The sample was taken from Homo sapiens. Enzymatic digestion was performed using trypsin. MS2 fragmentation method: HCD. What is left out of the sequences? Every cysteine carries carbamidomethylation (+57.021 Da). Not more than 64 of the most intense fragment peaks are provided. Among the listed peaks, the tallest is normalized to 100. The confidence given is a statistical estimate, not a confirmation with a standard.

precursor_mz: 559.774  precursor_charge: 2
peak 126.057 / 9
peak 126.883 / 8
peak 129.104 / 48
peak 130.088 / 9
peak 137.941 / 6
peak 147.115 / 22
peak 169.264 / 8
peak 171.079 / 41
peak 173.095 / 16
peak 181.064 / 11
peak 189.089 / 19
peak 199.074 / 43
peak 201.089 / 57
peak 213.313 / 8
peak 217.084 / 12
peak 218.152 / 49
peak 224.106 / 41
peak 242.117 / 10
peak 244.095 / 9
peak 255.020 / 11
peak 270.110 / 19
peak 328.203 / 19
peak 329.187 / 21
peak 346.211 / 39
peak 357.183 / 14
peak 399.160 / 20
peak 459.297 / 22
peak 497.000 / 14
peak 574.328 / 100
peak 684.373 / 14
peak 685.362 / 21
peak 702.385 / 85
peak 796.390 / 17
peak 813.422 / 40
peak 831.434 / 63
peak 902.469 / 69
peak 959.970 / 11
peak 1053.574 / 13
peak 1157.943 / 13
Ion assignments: y1 (147.115) | y2 (218.152) | y3 (346.211) | y4 (459.297) | y5 (574.328) | y6 (702.385) | y7 (831.434) | y8 (902.469) | b2 (217.084) | y1-H2O (129.104) | y1-NH3 (130.088) | y3-H2O (328.203) | y3-NH3 (329.187) | y6-NH3 (685.362) | y7-H2O (813.422) | b2-H2O (199.074) | b3-H2O (270.110) | b4-H2O (399.160) | a2 (189.089) | internal AE-CO (173.095) | internal AE (201.089) | internal QN(+0.98) (244.095) | internal QN(+0.98)L (357.183)
Proposed sequence: ESAEQN(+0.98)LQAK (98%)
Theoretical neutral mass: 1117.5251 Da
Protein match: Tektin-2 (TEKT2, Q9UIF3)
Taxon: Homo sapiens
Precursor neutral mass: 1117.533 Da